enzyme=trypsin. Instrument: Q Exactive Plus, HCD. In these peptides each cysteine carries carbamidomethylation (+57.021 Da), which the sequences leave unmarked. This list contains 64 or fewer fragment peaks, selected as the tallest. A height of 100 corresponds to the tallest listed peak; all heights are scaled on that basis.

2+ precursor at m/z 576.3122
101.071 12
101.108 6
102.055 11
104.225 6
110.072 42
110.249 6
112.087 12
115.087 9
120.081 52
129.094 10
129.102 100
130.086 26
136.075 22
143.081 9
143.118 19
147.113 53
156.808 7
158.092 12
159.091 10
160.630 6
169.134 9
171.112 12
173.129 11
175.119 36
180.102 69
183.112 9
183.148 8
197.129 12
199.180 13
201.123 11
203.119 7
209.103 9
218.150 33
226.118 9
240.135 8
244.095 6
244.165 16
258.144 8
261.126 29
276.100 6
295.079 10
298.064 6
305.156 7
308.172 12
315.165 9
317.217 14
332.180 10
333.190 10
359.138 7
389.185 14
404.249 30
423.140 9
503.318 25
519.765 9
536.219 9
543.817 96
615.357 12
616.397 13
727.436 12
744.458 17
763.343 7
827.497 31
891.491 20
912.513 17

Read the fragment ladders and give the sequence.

Taking the precursor at m/z 576.3122 with its charge of 2+, we get a neutral mass of 1150.610 Da.

Beginning at water plus a proton (19.018), read the y ions from the C-terminus:
y1 147.113: +128.095 = K
y2 218.150: +71.037 = A
y3 317.217: +99.067 = V
y4 404.249: +87.032 = S
y5 503.318: +99.069 = V
y6 616.397: +113.079 = L/I
y7 744.458: +128.061 = Q
y8 891.491: +147.033 = M(+15.99)
What is left from the last y ion to MH+: 260.13 = maybe L/I + M(+15.99), or P + Y; order not shown

Start at 1.007 (a proton) and follow the b series from the N-terminus:
b2 261.126: +260.119 = maybe L/I + M(+15.99), or P + Y; order not shown
b4 536.219: +275.093 = maybe M(+15.99) + Q; order not shown

These singly charged ions give only part of the sequence: [260.119 Da]M(+15.99)QLVSVAK. L = Leu or Ile.

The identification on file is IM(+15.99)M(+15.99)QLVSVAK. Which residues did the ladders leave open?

The gap of 260.119 is IM(+15.99), calculated 260.119.
The whole peptide comes to 1150.609 Da, against 1150.610 measured.

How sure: 99%
Fragment assignments: [(101.071, "Imm-Q"), (101.108, "Imm-K"), (129.102, "y1-H2O"), (130.086, "y1-NH3"), (147.113, "y1"), (197.129, "b2-CH4SO"), (201.123, "y2-NH3"), (218.150, "y2"), (240.135, "SVA-H2O internal"), (258.144, "SVA internal"), (261.126, "b2"), (317.217, "y3"), (389.185, "M(+15.99)QL internal"), (404.249, "y4"), (503.318, "y5"), (519.765, "y9++"), (536.219, "b4"), (616.397, "y6"), (727.436, "y7-NH3"), (744.458, "y7"), (827.497, "y8-CH4SO"), (891.491, "y8")]